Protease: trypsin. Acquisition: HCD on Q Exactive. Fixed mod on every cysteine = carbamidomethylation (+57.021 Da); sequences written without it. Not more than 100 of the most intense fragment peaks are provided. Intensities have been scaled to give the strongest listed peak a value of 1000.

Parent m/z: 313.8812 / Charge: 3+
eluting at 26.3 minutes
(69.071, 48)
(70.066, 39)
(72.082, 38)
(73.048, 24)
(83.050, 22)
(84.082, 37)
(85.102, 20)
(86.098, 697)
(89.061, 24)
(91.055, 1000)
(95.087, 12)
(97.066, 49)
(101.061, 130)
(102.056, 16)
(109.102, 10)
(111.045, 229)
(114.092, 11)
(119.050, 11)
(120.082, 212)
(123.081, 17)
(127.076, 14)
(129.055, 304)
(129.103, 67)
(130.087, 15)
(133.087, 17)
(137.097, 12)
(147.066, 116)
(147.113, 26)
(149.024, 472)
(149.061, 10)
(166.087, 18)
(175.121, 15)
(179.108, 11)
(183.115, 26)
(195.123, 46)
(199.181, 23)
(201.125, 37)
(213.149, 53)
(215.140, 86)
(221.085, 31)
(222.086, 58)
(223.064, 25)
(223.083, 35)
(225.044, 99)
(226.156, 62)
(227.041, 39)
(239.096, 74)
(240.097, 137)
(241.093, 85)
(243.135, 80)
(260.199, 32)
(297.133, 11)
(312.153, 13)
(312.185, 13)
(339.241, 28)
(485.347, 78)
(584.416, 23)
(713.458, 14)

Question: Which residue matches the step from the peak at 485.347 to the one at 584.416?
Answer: Observed difference: 99.069. Matching residue: valine (V). Residue mass: 99.068.

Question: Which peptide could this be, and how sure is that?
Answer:
1) ILEVPKLK, probability 98%

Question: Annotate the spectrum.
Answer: 147.113 -> y1, 260.199 -> y2, 485.347 -> y4, 584.416 -> y5, 713.458 -> y6, 129.103 -> y1-H2O, 130.087 -> y1-NH3, 199.181 -> a2, 70.066 -> P immonium, 72.082 -> V immonium, 84.082 -> K-NH3 immonium, 86.098 -> L/I immonium, 102.056 -> E immonium

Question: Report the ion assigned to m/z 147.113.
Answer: The ion y1 gives the peak at m/z 147.113; it corresponds to the last residue (K), charge 1+.

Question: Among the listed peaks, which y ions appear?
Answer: y1, y2, y4, y5 and y6.

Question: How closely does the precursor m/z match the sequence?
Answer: Taking 313.8794 as the calculated m/z, the error equals +5.6 ppm.